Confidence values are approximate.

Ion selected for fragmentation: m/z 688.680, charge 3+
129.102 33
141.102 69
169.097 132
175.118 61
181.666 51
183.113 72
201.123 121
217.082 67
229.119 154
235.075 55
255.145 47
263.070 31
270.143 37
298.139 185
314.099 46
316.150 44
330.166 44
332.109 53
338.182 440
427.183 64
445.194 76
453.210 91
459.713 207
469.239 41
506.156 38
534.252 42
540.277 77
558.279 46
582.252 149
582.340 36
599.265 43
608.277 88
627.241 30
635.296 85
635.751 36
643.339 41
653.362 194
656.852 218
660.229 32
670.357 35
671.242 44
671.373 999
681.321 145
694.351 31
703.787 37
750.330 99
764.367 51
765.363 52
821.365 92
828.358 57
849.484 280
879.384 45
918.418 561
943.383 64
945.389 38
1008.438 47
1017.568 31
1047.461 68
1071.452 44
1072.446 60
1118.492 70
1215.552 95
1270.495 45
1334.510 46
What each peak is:
m/z 918.42: y8+
m/z 849.48: b9+
m/z 459.71: y8++
m/z 653.36: b7+
m/z 298.14: int(PAE)
m/z 750.33: y6+
m/z 1215.55: y11+
m/z 821.37: y7+
m/z 608.28: y11++
m/z 635.30: y5+
m/z 540.28: int(PTAQAA)
m/z 1118.49: y10+
m/z 1047.46: y9+
m/z 175.12: y1+
m/z 534.25: y4+
m/z 469.24: int(PTAQA)
m/z 270.14: int(PTA)
m/z 1017.57: b11+
Plausible peptides:
* LPTAQAAPVPAEPADTETER, 99%
Mods: none | Theoretical neutral mass: 2063.0171 Da | Share of listed intensity explained: 36% | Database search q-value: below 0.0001

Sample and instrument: The biological source of the sample is Mycobacterium tuberculosis H37Rv. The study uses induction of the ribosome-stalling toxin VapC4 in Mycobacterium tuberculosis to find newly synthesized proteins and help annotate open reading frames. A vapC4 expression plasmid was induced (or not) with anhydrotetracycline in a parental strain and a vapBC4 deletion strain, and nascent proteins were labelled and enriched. Proteolysis was carried out with trypsin. Acquired on Orbitrap Eclipse.